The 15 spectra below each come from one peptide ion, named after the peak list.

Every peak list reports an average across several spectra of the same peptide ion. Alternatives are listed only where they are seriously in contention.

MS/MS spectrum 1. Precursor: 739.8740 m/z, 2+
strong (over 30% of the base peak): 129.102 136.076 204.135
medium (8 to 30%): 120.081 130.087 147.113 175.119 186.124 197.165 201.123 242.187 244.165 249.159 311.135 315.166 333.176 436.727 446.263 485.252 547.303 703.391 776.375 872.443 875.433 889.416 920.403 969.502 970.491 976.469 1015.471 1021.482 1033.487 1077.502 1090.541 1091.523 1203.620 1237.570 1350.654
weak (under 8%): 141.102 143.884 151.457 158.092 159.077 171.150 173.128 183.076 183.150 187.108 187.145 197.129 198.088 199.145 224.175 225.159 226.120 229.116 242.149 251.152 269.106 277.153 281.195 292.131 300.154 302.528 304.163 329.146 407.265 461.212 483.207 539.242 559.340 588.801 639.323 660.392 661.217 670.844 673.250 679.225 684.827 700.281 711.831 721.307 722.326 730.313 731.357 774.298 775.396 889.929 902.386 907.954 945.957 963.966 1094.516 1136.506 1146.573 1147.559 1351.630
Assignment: KLTDDDMTIIEGK - confident
Cleavages seen: 10 of 12; Source protein: UPF0337 protein YjbJ (yjbJ, P68206)
Interpreted peaks: [(129.102, "y(1)-H2O"), (130.087, "y(1)-NH3"), (147.113, "y(1)"), (186.124, "y(2)-H2O"), (187.108, "y(2)-NH3"), (204.135, "y(2)"), (224.175, "b(2)-H2O"), (225.159, "b(2)-NH3"), (242.187, "b(2)"), (300.154, "int. IEG"), (315.166, "y(3)-H2O"), (333.176, "y(3)"), (446.263, "y(4)"), (461.212, "int. DMTI"), (559.340, "y(5)"), (660.392, "y(6)"), (731.357, "precursor-NH3 2+"), (902.386, "b(8)-H2O"), (920.403, "b(8)"), (1015.471, "b(9)-H2O"), (1021.482, "y(9)"), (1033.487, "b(9)"), (1136.506, "y(10)"), (1146.573, "b(10)"), (1147.559, "b(10) iso1"), (1237.570, "y(11)"), (1350.654, "y(12)")]

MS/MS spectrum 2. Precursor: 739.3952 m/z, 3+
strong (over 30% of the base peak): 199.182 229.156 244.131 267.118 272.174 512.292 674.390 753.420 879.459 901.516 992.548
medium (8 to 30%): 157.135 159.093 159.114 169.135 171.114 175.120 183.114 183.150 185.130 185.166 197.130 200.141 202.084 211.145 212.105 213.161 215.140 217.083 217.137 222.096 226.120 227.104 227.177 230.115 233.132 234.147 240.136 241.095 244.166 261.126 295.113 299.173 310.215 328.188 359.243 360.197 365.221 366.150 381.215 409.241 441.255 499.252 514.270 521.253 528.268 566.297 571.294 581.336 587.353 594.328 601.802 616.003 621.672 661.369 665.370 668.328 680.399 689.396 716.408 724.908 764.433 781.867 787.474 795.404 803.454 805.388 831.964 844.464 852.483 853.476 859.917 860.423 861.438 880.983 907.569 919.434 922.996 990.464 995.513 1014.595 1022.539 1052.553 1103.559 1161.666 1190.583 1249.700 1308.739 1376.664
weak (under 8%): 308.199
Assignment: LLDDGKEHFFINISLDIAR - confident
Cleavages seen: 10 of 18
Interpreted peaks: [(175.120, "y(1)"), (199.182, "a(2)"), (227.177, "b(2)"), (359.243, "y(3)"), (528.268, "b(9) 2+"), (581.336, "y(10) 2+"), (587.353, "y(5)"), (601.802, "b(10) 2+"), (674.390, "y(6)"), (787.474, "y(7)"), (901.516, "y(8)"), (995.513, "y(17) 2+"), (1014.595, "y(9)"), (1161.666, "y(10)"), (1308.739, "y(11)")]

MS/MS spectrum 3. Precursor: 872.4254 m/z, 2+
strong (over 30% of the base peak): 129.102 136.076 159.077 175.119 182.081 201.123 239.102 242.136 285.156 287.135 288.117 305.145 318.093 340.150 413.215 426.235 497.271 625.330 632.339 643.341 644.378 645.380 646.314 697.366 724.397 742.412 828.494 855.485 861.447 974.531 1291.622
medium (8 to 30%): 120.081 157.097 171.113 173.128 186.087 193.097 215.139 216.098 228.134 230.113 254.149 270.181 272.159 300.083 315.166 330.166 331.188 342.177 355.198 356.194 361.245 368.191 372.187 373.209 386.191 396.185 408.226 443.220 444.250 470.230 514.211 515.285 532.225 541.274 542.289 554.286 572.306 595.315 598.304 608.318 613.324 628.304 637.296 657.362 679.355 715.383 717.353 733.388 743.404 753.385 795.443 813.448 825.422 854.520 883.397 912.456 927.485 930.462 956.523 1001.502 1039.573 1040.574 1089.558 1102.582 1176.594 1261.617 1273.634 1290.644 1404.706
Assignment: LGFKGETQIN[Deamidated]SDLTGY - confident
Cleavages seen: 11 of 15; Source protein: Outer membrane porin F (ompF, P02931)
Interpreted peaks: [(120.081, "imm F"), (136.076, "imm Y"), (171.113, "b(2)"), (182.081, "y(1)"), (239.102, "y(2)"), (254.149, "int. LTG-H2O"), (272.159, "int. LTG"), (288.117, "int. GET"), (300.083, "int. N[Deamidated]SD-H2O"), (315.166, "int. KGE"), (318.093, "int. N[Deamidated]SD"), (330.166, "int. DLT"), (340.150, "y(3)"), (632.339, "b(6)"), (646.314, "b(12) 2+"), (715.383, "b(7)-H2O"), (733.388, "b(7)"), (753.385, "b(14) 2+"), (861.447, "b(8)"), (883.397, "y(8)"), (956.523, "b(9)-H2O"), (974.531, "b(9)"), (1089.558, "b(10)"), (1176.594, "b(11)"), (1291.622, "b(12)"), (1404.706, "b(13)")]

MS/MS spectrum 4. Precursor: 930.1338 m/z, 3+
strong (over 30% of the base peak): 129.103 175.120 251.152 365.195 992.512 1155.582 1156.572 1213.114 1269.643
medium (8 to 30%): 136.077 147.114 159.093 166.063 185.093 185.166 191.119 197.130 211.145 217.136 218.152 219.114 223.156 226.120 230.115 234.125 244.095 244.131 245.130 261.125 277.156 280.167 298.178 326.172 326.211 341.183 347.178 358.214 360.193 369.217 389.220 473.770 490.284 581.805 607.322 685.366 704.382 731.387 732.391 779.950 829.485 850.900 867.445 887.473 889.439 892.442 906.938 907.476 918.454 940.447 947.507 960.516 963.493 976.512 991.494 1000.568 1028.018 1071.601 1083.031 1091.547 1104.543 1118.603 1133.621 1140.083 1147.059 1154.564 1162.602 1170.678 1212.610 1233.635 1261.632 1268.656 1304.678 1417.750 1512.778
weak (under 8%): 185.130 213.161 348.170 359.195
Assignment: LHNIEQQLLSMFGDTDGKRDAMLR - fairly confident
Cleavages seen: 10 of 23; Source protein: Dye-decolorizing peroxidase YfeX (yfeX, P76536)
Interpreted peaks: [(175.120, "y(1)"), (223.156, "a(2)"), (251.152, "b(2)"), (347.178, "b(3)-H2O"), (348.170, "b(3)-NH3"), (359.195, "b(6)-H2O 2+"), (365.195, "b(3)"), (473.770, "y(8) 2+"), (490.284, "y(4)"), (581.805, "y(10) 2+"), (607.322, "b(5)"), (892.442, "y(23) 3+"), (906.938, "y(16) 2+"), (963.493, "y(17) 2+"), (976.512, "b(8)"), (1071.601, "b(9)-H2O"), (1083.031, "y(19)-NH3 2+"), (1091.547, "y(19) 2+"), (1147.059, "y(20)-H2O 2+"), (1162.602, "y(10)"), (1212.610, "y(21) 2+"), (1213.114, "y(21) 2+ iso1"), (1269.643, "y(22) 2+")]

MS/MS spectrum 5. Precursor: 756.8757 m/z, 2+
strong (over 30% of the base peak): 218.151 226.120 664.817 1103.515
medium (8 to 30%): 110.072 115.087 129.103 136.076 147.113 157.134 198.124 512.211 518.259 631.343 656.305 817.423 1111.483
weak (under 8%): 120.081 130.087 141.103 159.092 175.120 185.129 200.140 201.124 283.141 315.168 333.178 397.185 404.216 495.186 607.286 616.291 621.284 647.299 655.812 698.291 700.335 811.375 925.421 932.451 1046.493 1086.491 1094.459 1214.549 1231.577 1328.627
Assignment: LAPQGNDWLNADAK - confident
Cleavages seen: 13 of 13
Interpreted peaks: [(129.103, "y(1)-H2O"), (130.087, "y(1)-NH3"), (147.113, "y(1)"), (157.134, "a(2)"), (159.092, "imm W"), (185.129, "b(2)"), (198.124, "int. PQ-CO"), (200.140, "y(2)-H2O"), (201.124, "y(2)-NH3"), (218.151, "y(2)"), (226.120, "int. PQ"), (283.141, "int. PQG"), (315.168, "y(3)-H2O"), (333.178, "y(3)"), (397.185, "int. PQGN"), (404.216, "y(4)"), (512.211, "int. PQGND"), (518.259, "y(5)"), (607.286, "y(11)-H2O 2+"), (616.291, "y(11) 2+"), (631.343, "y(6)"), (655.812, "y(12)-H2O 2+"), (656.305, "y(12)-NH3 2+"), (664.817, "y(12) 2+"), (698.291, "int. PQGNDW"), (700.335, "y(13) 2+"), (817.423, "y(7)"), (932.451, "y(8)"), (1046.493, "y(9)"), (1086.491, "y(10)-NH3"), (1103.515, "y(10)"), (1214.549, "y(11)-NH3"), (1231.577, "y(11)"), (1328.627, "y(12)")]

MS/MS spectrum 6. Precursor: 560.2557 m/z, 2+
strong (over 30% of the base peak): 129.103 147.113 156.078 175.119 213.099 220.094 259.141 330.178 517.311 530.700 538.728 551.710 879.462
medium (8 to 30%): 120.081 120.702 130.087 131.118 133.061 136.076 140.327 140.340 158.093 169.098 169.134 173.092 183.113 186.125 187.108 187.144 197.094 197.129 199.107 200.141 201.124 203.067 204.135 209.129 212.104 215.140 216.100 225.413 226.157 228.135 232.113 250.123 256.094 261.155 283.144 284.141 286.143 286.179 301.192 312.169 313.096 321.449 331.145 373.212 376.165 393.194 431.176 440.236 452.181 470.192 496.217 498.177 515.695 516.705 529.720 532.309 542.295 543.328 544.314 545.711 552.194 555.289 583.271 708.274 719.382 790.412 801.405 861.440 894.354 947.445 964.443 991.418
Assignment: KPWMNSYGH - fairly confident
Cleavages seen: 6 of 8; Source protein: Translocation and assembly module subunit TamA (tamA, P0ADE4)
Interpreted peaks: [(136.076, "imm Y"), (156.078, "y(1)"), (209.129, "b(2)-NH3"), (213.099, "y(2)"), (226.157, "b(2)"), (376.165, "y(3)"), (496.217, "y(8) 2+"), (708.274, "y(6)"), (894.354, "y(7)"), (964.443, "b(8)"), (991.418, "y(8)")]

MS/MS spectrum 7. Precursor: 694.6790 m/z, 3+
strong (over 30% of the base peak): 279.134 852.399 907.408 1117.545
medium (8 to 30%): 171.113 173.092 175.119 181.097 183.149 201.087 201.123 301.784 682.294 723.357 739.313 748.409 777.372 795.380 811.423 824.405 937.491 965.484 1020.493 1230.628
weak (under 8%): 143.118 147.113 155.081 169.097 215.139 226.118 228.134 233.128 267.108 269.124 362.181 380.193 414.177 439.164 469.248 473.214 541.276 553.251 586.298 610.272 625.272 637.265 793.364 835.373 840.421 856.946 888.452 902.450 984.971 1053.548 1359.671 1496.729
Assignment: LGGPNFHEIPINRPTC[Carbamidomethyl]PY - confident
Cleavages seen: 13 of 17; Source protein: Catalase HPII (katE, P21179)
Interpreted peaks: [(143.118, "a(2)"), (155.081, "int. GP"), (171.113, "b(2)"), (228.134, "b(3)"), (267.108, "int. HE"), (269.124, "int. GPN"), (279.134, "y(2)"), (362.181, "b(7) 2+"), (380.193, "int. HEI"), (414.177, "int. FHE"), (439.164, "y(3)"), (469.248, "int. NRPT"), (586.298, "b(6)"), (625.272, "int. PNFHE"), (637.265, "y(5)"), (723.357, "b(7)"), (793.364, "y(6)"), (824.405, "a(8)"), (835.373, "b(8)-NH3"), (852.399, "b(8)"), (902.450, "b(16) 2+"), (907.408, "y(7)"), (937.491, "a(9)"), (965.484, "b(9)"), (984.971, "y(17) 2+"), (1020.493, "y(8)"), (1117.545, "y(9)"), (1230.628, "y(10)"), (1359.671, "y(11)"), (1496.729, "y(12)")]

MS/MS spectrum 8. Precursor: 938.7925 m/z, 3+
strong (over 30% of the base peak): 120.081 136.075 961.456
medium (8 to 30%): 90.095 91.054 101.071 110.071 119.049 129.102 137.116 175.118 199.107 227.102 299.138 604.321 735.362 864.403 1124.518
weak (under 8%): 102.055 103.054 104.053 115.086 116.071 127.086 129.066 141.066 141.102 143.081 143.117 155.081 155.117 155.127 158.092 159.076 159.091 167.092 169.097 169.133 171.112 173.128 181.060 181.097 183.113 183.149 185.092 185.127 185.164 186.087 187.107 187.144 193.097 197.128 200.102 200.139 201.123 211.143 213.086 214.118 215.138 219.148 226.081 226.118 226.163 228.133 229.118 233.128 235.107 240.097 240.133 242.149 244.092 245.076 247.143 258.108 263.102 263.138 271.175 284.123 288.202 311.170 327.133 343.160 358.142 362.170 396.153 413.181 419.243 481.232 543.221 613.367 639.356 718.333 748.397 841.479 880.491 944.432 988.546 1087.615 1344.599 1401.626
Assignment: LKKENIDFVYYGGYYPEMGQMLR - confident
Cleavages seen: 14 of 22; Source protein: Leucine-specific-binding protein (livK, P04816)
Interpreted peaks: [(101.071, "imm Q"), (102.055, "imm E"), (104.053, "imm M"), (120.081, "imm F"), (136.075, "imm Y"), (158.092, "y(1)-NH3"), (175.118, "y(1)"), (186.087, "int. GQ"), (199.107, "int. PE-CO"), (200.139, "int. NI-CO"), (201.123, "int. ID-CO"), (219.148, "int. FV-CO"), (226.081, "int. EN-H2O"), (227.102, "int. PE"), (228.133, "int. NI"), (229.118, "int. ID"), (235.107, "int. DF-CO"), (244.092, "int. EN"), (247.143, "int. FV"), (263.102, "int. DF"), (263.138, "int. VY"), (271.175, "y(2)-NH3"), (288.202, "y(2)"), (299.138, "int. YY-CO"), (327.133, "int. YY"), (343.160, "int. NID"), (358.142, "int. PEM"), (362.170, "int. DFV"), (419.243, "y(3)"), (481.232, "y(8) 2+"), (543.221, "int. PEMGQ"), (604.321, "y(5)"), (613.367, "b(5)"), (718.333, "y(6)-NH3"), (735.362, "y(6)"), (841.479, "b(7)"), (864.403, "y(7)"), (944.432, "y(8)-NH3"), (961.456, "y(8)"), (988.546, "b(8)"), (1087.615, "b(9)"), (1124.518, "y(9)"), (1344.599, "y(11)"), (1401.626, "y(12)")]

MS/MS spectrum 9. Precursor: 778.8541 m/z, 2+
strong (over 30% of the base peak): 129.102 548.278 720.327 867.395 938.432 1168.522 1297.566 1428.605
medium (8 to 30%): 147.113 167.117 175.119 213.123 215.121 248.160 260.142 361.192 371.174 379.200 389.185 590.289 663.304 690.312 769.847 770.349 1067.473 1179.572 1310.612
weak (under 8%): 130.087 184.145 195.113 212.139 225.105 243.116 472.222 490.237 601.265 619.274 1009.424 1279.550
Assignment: KMETEAFGDSNATR - confident
Cleavages seen: 10 of 13
Interpreted peaks: [(175.119, "y(1)"), (243.116, "b(2)-NH3"), (260.142, "b(2)"), (361.192, "a(3)"), (371.174, "b(3)-H2O"), (389.185, "b(3)"), (472.222, "b(4)-H2O"), (490.237, "b(4)"), (548.278, "y(5)"), (601.265, "b(5)-H2O"), (619.274, "b(5)"), (663.304, "y(6)"), (690.312, "b(6)"), (720.327, "y(7)"), (769.847, "precursor-H2O 2+"), (770.349, "precursor-H2O 2+ iso1"), (867.395, "y(8)"), (938.432, "y(9)"), (1009.424, "b(9)"), (1067.473, "y(10)"), (1168.522, "y(11)"), (1279.550, "y(12)-H2O"), (1297.566, "y(12)"), (1428.605, "y(13)")]

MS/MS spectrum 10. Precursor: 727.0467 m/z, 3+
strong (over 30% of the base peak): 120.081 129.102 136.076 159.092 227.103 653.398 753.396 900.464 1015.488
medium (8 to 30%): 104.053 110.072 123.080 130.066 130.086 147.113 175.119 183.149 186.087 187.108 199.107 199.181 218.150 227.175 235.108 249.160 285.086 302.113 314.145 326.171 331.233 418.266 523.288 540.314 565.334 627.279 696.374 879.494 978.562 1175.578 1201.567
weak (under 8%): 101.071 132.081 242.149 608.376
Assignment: LLGQQLPEVWDFGMFSIAK - confident
Cleavages seen: 14 of 18; Source protein: PTS system trehalose-specific EIIBC component (treB, P36672)
Interpreted peaks: [(101.071, "imm Q"), (104.053, "imm M"), (120.081, "imm F"), (129.102, "y(1)-H2O"), (130.086, "y(1)-NH3"), (147.113, "y(1)"), (159.092, "imm W"), (186.087, "int. GQ"), (199.107, "int. PE-CO"), (199.181, "a(2)"), (218.150, "y(2)"), (227.103, "int. PE"), (227.175, "b(2)"), (235.108, "int. FS"), (242.149, "int. QL"), (302.113, "int. WD"), (314.145, "int. GQQ"), (326.171, "int. PEV"), (331.233, "y(3)"), (418.266, "y(4)"), (523.288, "b(5)-NH3"), (540.314, "b(5)"), (565.334, "y(5)"), (627.279, "int. PEVWD"), (653.398, "b(6)"), (696.374, "y(6)"), (753.396, "y(7)"), (879.494, "b(8)"), (900.464, "y(8)"), (978.562, "b(9)"), (1015.488, "y(9)"), (1201.567, "y(10)")]

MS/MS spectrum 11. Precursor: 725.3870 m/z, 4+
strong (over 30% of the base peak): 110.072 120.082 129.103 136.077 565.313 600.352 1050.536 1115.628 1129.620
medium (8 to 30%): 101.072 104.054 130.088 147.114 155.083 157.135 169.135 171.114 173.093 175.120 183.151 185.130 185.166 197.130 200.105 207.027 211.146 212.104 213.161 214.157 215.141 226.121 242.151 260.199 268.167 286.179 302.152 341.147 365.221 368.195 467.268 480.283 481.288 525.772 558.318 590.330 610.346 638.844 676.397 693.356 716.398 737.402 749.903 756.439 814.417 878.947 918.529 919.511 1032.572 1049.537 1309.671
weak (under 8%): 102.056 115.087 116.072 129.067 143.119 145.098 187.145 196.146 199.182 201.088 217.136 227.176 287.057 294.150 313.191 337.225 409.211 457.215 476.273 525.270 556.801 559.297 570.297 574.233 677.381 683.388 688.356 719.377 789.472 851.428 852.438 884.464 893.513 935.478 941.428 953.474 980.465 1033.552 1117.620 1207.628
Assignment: LGIHHIKTELEELGFEALYPNRYR - fairly confident
Cleavages seen: 9 of 23; Source protein: Bifunctional (p)ppGpp synthase/hydrolase SpoT (spoT, P0AG24)
Interpreted peaks: [(102.056, "imm E"), (110.072, "imm H"), (120.082, "imm F"), (136.077, "imm Y"), (143.119, "a(2)"), (171.114, "b(2)"), (175.120, "y(1)"), (476.273, "y(3)-H2O"), (558.318, "b(5)"), (688.356, "y(5)-NH3"), (693.356, "y(11) 2+"), (749.903, "y(12) 2+"), (814.417, "y(13) 2+"), (851.428, "y(6)-NH3"), (852.438, "y(6)-NH3 iso1"), (878.947, "y(14) 2+"), (935.478, "y(15) 2+"), (1050.536, "y(17) 2+")]

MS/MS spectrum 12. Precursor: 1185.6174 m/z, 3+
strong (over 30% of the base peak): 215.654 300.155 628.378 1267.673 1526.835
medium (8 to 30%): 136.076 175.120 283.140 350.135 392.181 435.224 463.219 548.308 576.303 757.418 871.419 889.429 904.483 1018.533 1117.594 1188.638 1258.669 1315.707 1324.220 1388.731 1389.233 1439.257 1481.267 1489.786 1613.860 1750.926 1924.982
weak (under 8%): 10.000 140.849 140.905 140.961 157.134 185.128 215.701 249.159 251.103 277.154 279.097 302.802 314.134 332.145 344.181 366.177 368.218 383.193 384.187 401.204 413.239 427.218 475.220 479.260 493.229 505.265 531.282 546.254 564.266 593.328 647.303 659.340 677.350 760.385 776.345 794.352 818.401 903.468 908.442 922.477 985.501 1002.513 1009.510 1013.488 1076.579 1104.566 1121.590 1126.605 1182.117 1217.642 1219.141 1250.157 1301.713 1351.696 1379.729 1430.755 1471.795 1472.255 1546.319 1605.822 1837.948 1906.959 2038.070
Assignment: LADYLTTELPGQ[Deamidated]TIISSHSPQIAVNFEPGSVIR - confident
Cleavages seen: 20 of 32
Interpreted peaks: [(136.076, "imm Y"), (157.134, "a(2)"), (175.120, "y(1)"), (185.128, "b(2)"), (249.159, "int. YL-CO"), (251.103, "int. DY-CO"), (277.154, "int. YL"), (279.097, "int. DY"), (300.155, "b(3)"), (314.134, "int. TTE-H2O"), (332.145, "int. TTE"), (344.181, "int. TEL"), (350.135, "int. ADY"), (392.181, "int. DYL"), (401.204, "int. GQ[Deamidated]TI"), (435.224, "a(4)"), (463.219, "b(4)"), (493.229, "int. DYLT"), (548.308, "a(5)"), (576.303, "b(5)"), (628.378, "y(6)"), (659.340, "b(6)-H2O"), (677.350, "b(6)"), (757.418, "y(7)"), (760.385, "b(7)-H2O"), (889.429, "b(8)-H2O"), (904.483, "y(8)"), (1002.513, "b(9)-H2O"), (1018.533, "y(9)"), (1126.605, "y(21) 2+"), (1182.117, "y(22)-H2O 2+"), (1188.638, "y(11)"), (1301.713, "y(12)"), (1315.707, "y(25)-H2O 2+"), (1389.233, "y(26) 2+"), (1430.755, "y(27)-H2O 2+"), (1481.267, "y(28)-H2O 2+"), (1526.835, "y(14)"), (1613.860, "y(15)"), (1750.926, "y(16)"), (1837.948, "y(17)"), (1906.959, "y(18)-H2O"), (1924.982, "y(18)"), (2038.070, "y(19)")]

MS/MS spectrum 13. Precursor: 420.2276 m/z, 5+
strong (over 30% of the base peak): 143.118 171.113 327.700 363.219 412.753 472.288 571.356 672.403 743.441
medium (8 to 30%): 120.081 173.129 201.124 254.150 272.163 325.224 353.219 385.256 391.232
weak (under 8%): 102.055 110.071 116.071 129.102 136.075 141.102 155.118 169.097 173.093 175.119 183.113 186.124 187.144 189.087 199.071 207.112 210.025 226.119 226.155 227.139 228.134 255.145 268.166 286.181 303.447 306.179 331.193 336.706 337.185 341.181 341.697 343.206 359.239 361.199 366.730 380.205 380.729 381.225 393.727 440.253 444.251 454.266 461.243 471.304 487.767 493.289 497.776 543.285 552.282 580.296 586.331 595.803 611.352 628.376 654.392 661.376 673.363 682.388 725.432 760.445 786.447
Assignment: KNHIPAVFSESTISDKPAR - confident
Cleavages seen: 14 of 18
Interpreted peaks: [(102.055, "imm E"), (110.071, "imm H"), (120.081, "imm F"), (175.119, "y(1)"), (226.119, "b(2)-NH3"), (254.150, "b(7) 3+"), (331.193, "b(6) 2+"), (337.185, "y(6) 2+"), (343.206, "y(3)"), (380.205, "b(3)"), (380.729, "b(7) 2+"), (381.225, "b(7) 2+ iso1"), (393.727, "y(7) 2+"), (444.251, "y(8) 2+"), (454.266, "b(8) 2+"), (471.304, "y(4)"), (487.767, "y(9) 2+"), (493.289, "b(4)"), (497.776, "b(9) 2+"), (543.285, "y(10)-H2O 2+"), (552.282, "y(10) 2+"), (586.331, "y(5)"), (595.803, "y(11) 2+"), (661.376, "b(6)"), (673.363, "y(6)"), (760.445, "b(7)"), (786.447, "y(7)")]

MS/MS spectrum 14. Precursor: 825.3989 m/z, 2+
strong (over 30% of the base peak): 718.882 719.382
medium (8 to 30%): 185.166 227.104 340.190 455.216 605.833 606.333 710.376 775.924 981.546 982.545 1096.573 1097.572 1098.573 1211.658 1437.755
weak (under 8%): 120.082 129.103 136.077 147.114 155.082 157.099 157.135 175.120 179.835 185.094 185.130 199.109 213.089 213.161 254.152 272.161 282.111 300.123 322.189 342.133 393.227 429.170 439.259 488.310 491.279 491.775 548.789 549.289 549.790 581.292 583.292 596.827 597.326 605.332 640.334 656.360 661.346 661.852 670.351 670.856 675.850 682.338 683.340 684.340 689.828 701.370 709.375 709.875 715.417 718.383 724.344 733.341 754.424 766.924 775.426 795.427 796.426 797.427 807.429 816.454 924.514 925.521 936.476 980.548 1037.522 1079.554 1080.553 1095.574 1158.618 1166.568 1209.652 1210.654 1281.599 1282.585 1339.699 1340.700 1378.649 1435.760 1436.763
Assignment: LASPDETEGFDDLIK - fairly confident
Cleavages seen: 9 of 14
Interpreted peaks: [(120.082, "imm F"), (129.103, "y(1)-H2O"), (147.114, "y(1)"), (157.135, "a(2)"), (185.130, "b(2)"), (254.152, "b(3)-H2O"), (272.161, "b(3)"), (488.310, "y(4)"), (689.828, "y(12) 2+"), (724.344, "y(13)-H2O 2+"), (733.341, "y(13) 2+"), (807.429, "y(7)"), (936.476, "y(8)"), (1037.522, "y(9)"), (1166.568, "y(10)"), (1281.599, "y(11)"), (1282.585, "y(11) iso1"), (1378.649, "y(12)")]

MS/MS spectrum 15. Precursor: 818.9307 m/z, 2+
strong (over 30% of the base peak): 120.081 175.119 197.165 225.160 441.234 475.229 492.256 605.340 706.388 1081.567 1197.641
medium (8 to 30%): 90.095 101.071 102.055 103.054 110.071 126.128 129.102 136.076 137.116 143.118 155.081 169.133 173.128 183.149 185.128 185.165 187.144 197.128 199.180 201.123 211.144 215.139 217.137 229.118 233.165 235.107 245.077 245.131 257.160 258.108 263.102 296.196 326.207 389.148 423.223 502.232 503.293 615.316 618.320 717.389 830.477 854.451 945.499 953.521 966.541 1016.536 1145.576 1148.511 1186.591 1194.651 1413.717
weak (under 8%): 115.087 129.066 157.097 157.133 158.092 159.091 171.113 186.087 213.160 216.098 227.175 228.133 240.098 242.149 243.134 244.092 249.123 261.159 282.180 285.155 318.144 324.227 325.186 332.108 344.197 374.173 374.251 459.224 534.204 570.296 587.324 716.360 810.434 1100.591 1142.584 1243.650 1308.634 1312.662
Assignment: KSLYEADLVDEAKR - fairly confident
Cleavages seen: 10 of 13; Source protein: Phosphoglycerate kinase (pgk, P0A799)
Interpreted peaks: [(102.055, "imm E"), (136.076, "imm Y"), (158.092, "y(1)-NH3"), (175.119, "y(1)"), (374.251, "y(3)"), (503.293, "y(4)"), (618.320, "y(5)"), (717.389, "y(6)"), (830.477, "y(7)"), (945.499, "y(8)"), (1016.536, "y(9)"), (1145.576, "y(10)"), (1308.634, "y(11)")]

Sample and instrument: Sample origin: Escherichia coli. The technique used to fragment the peptides was HCD.